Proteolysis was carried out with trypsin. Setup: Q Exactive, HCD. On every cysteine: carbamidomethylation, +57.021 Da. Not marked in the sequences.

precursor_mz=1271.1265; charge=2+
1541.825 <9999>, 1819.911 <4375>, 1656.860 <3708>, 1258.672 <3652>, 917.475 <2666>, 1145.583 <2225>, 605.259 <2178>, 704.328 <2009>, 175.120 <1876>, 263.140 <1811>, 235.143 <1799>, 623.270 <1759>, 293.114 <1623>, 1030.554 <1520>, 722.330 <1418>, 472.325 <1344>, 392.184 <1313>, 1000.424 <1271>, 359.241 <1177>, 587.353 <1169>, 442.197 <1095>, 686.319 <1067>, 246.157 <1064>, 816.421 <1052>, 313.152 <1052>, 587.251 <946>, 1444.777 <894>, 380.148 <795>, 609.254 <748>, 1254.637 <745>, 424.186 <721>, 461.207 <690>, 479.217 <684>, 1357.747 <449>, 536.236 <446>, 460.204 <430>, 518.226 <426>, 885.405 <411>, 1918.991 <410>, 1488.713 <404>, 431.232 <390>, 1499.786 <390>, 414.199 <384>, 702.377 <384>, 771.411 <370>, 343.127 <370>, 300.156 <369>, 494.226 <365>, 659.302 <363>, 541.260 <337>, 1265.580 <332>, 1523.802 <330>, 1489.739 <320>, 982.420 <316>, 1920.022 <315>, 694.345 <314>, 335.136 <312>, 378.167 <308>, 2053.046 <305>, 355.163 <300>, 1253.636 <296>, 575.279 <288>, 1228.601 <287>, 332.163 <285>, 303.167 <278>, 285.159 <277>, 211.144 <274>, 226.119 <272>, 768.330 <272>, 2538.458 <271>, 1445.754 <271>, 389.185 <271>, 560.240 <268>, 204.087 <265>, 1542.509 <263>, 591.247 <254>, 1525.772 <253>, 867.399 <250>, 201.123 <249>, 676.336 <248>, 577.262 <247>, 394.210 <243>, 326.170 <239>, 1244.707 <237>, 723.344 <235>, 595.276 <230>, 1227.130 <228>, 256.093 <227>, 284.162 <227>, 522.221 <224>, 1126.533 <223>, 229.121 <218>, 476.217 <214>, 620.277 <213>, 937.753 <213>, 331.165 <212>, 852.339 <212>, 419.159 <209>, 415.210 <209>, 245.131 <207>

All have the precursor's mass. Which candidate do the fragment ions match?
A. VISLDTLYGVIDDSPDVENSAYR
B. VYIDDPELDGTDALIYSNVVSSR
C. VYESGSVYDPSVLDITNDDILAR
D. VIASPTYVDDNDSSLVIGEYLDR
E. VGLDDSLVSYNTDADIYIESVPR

C. Matched ions (b and y): 1 for A, 2 for B, 26 for C, 1 for D and 1 for E.

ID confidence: 99%
Ions assigned:
1541.83	y14
1819.91	y16
1656.86	y15
1258.67	y11
917.48	y8
1145.58	y10
605.26	b6-18
704.33	b7-18
175.12	y1
263.14	b2
235.14	a2
623.27	b6
293.11	internal-YE
1030.55	y9
722.33	b7
472.33	y4
392.18	b3
1000.42	b9
359.24	y3
587.35	y5
246.16	y2
816.42	y7
1444.78	y13
380.15	internal-YES
461.21	b4-18
479.22	b4
1357.75	y12
536.24	b5
518.23	b5-18
885.41	b8
1918.99	y17
702.38	y6
771.41	y14(2+)
1265.58	b12-18
1523.80	y14-18
982.42	b9-18
694.35	a7
378.17	internal-VYD
867.40	b8-18
201.12	internal-LD-28
595.28	a6
284.16	internal-PSV
229.12	internal-LD
331.17	internal-SGSV
245.13	b2-18